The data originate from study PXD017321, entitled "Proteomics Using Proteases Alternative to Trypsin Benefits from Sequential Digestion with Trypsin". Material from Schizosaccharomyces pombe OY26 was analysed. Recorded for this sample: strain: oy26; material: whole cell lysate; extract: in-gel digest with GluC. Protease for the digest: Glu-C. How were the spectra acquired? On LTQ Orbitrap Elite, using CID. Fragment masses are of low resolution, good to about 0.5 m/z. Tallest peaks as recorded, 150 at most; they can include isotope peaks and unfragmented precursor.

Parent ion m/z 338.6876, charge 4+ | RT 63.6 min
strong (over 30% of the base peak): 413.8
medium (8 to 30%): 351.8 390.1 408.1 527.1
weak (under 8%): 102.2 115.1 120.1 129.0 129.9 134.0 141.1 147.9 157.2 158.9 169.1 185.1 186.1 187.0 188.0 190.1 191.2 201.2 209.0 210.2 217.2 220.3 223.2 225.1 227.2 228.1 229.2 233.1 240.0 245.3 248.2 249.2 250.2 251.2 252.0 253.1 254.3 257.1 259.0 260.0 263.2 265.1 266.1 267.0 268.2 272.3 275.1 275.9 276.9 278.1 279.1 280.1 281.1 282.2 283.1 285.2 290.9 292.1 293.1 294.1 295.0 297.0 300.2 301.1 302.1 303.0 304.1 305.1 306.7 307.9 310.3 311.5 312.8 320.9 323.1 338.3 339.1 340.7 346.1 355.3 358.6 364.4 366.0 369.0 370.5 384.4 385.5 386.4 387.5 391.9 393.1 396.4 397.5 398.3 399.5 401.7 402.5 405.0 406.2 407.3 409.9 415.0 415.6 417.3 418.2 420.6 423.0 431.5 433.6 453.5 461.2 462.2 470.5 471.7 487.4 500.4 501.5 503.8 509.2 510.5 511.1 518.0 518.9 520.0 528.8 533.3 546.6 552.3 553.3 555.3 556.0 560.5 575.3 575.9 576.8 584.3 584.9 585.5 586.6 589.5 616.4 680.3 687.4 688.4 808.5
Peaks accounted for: 351.8 = y8 3+, 390.1 = y9 3+, 413.8 = y10 3+, 470.5 = y7 2+, 527.1 = y8 2+, 584.3 = y9 2+
Proposed sequence: LADLMKKFEKE (very strong, 99%)
Theoretical neutral mass: 1350.7217 Da; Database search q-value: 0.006; Protein: Eukaryotic translation initiation factor 2 subunit alpha (tif211, P56286); Protein's organism: Schizosaccharomyces pombe; Residues whose order the peaks leave open: M5-E11